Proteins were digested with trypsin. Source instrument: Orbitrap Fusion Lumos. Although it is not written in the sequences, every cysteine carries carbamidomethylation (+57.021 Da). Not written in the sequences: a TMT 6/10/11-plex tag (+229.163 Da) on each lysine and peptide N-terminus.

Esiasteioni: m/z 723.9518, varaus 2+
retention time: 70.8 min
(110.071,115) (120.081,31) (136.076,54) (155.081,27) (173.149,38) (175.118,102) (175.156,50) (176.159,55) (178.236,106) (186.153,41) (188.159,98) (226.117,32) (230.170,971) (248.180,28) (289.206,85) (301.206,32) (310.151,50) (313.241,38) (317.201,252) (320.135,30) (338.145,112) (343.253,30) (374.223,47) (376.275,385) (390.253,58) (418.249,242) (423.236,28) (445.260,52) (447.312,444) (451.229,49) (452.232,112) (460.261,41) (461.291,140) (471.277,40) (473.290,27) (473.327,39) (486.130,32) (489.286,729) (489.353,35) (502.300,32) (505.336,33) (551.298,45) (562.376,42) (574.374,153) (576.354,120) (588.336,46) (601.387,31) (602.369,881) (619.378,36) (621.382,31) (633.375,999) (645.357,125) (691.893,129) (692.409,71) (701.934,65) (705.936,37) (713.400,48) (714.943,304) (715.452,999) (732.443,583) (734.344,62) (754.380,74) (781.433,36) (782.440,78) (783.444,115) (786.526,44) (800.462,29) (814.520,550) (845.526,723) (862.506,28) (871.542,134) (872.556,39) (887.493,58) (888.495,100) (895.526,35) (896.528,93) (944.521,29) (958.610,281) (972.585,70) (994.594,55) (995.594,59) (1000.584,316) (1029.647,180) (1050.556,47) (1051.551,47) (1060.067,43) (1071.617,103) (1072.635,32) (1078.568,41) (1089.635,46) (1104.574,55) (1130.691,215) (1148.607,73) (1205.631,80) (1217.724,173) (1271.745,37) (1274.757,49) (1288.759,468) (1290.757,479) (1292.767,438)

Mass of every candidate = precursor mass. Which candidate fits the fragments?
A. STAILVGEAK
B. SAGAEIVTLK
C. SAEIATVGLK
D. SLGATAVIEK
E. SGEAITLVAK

It is A, STAILVGEAK. Per candidate, the matched b and y ions number 18 for A, 6 for B, 5 for C, 4 for D and 7 for E.

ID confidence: 0.99
Labelled peaks: 376.28 is y_1 | 447.31 is y_2 | 576.35 is y_3 | 633.38 is y_4 | 732.44 is y_5 | 845.53 is y_6 | 958.61 is y_7 | 1029.65 is y_8 | 1130.69 is y_9 | 317.20 is b_1 | 418.25 is b_2 | 489.29 is b_3 | 602.37 is b_4 | 715.45 is b_5 | 814.52 is b_6 | 871.54 is b_7 | 1000.58 is b_8 | 1071.62 is b_9 | 471.28 is b_3-H2O | 289.21 is a_1 | 390.25 is a_2 | 461.29 is a_3 | 574.37 is a_4 | 786.53 is a_6 | 972.59 is a_8 | 714.94 is precursor-H2O^2 | 230.17 is cleaved tag